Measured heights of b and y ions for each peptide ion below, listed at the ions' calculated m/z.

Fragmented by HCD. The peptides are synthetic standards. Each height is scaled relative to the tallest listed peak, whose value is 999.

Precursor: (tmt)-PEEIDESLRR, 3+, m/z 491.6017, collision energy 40
• [166.114,20] y2 2+
• [175.119,999] y1
• [222.656,40] y3 2+
• [266.172,380] y4 2+
• [327.223,10] b1
• [330.693,799] y5 2+
• [388.206,40] y6 2+
• [444.304,30] y3
• [444.749,110] y7 2+
• [456.266,639] b2
• [509.270,110] y8 2+
• [531.336,80] y4
• [573.791,20] y9 2+
• [585.308,939] b3
• [660.379,120] y5
• [698.392,130] b4
• [775.406,60] y6
• [813.419,440] b5
• [888.490,30] y7
• [942.462,70] b6
• [1017.532,20] y8
• [1029.494,20] b7
• [1142.578,30] b8
• [1146.575,20] y9

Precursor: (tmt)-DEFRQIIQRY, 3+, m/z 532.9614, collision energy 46
• [182.081,100] y1
• [338.182,60] y2
• [345.197,689] b1
• [389.208,440] b4 2+
• [453.238,360] b5 2+
• [466.241,180] y3
• [474.240,999] b2
• [509.780,200] b6 2+
• [562.322,60] y8 2+
• [566.322,70] b7 2+
• [579.325,330] y4
• [621.308,260] b3
• [626.844,100] y9 2+
• [630.351,60] b8 2+
• [692.409,190] y5
• [777.409,90] b4
• [820.468,210] y6

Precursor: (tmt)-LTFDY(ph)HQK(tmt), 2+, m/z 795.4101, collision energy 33
• [343.254,789] b1
• [376.276,999] y1
• [444.302,380] b2
• [504.334,460] y2
• [591.370,130] b3
• [624.287,190] y7 2+
• [641.393,260] y3
• [706.397,969] b4
• [884.423,679] y4
• [949.427,110] b5
• [999.450,190] y5
• [1086.486,150] b6
• [1146.518,240] y6
• [1214.544,120] b7
• [1247.566,460] y7

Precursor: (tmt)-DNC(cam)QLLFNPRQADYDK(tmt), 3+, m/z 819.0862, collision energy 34
• [345.197,470] b1
• [376.276,999] y1
• [459.240,80] b2
• [491.303,90] y2
• [611.325,300] y8 2+
• [619.271,100] b3
• [654.366,659] y3
• [668.346,70] y9 2+
• [744.385,130] b10 2+
• [747.329,330] b4
• [769.393,190] y4
• [798.423,100] y11 2+
• [840.430,170] y5
• [854.965,80] y12 2+
• [860.413,549] b5
• [901.446,889] b13 2+
• [918.994,50] y13 2+
• [968.489,100] y6
• [973.497,290] b6
• [999.009,100] y14 2+
• [1040.491,460] b15 2+
• [1056.031,200] y15 2+
• [1120.566,200] b7
• [1221.642,80] y8
• [1234.609,180] b8

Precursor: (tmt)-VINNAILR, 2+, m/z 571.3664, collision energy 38
• [175.119,939] y1
• [288.203,90] y2
• [329.239,549] b1
• [401.287,50] y3
• [442.323,210] b2
• [472.324,110] y4
• [556.366,270] b3
• [586.367,70] y5
• [670.409,529] b4
• [700.410,240] y6
• [741.446,999] b5
• [813.494,589] y7
• [854.530,549] b6
• [967.614,210] b7

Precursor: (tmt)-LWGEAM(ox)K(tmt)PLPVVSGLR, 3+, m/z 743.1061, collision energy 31
• [175.119,175] y1
• [343.254,310] b1
• [345.224,27] y3
• [432.257,40] y4
• [529.334,81] b2
• [531.325,27] y5
• [586.355,40] b3
• [645.868,338] b7 2+
• [647.924,95] y10 2+
• [715.398,149] b4
• [721.442,999] y11 2+
• [727.446,216] y7
• [750.936,257] b9 2+
• [756.960,122] y12 2+
• [786.435,54] b5
• [821.482,27] y13 2+
• [840.530,13] y8
• [848.997,108] b11 2+
• [849.992,149] y14 2+
• [898.531,95] b12 2+
• [933.470,27] b6
• [937.583,391] y9
• [942.047,54] b13 2+
• [943.032,310] y15 2+
• [970.558,108] b14 2+
• [1027.100,122] b15 2+

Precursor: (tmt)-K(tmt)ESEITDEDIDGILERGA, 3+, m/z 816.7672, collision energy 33
• [147.076,20] y2
• [294.218,40] b1 2+
• [303.178,130] y3
• [358.739,170] b2 2+
• [402.255,90] b3 2+
• [432.220,70] y4
• [466.776,749] b4 2+
• [523.318,460] b5 2+
• [545.304,150] y5
• [573.842,250] b6 2+
• [587.428,60] b1
• [631.356,799] b7 2+
• [658.388,40] y6
• [695.877,250] b8 2+
• [715.410,959] y7
• [753.390,999] b9 2+
• [809.932,180] b10 2+
• [830.437,260] y8
• [867.446,519] b11 2+
• [895.957,230] b12 2+
• [932.545,80] b4
• [943.521,270] y9
• [952.499,90] b13 2+
• [1009.041,30] b14 2+
• [1045.629,70] b5
• [1058.548,110] y10
• [1187.590,150] y11
• [1302.617,70] y12
• [1403.665,80] y13

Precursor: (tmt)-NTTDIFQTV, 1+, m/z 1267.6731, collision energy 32
• [344.213,120] b1
• [445.261,100] b2
• [546.308,80] b3
• [661.335,999] b4
• [774.419,390] b5
• [921.488,280] b6
• [1049.547,180] b7
• [1150.594,60] b8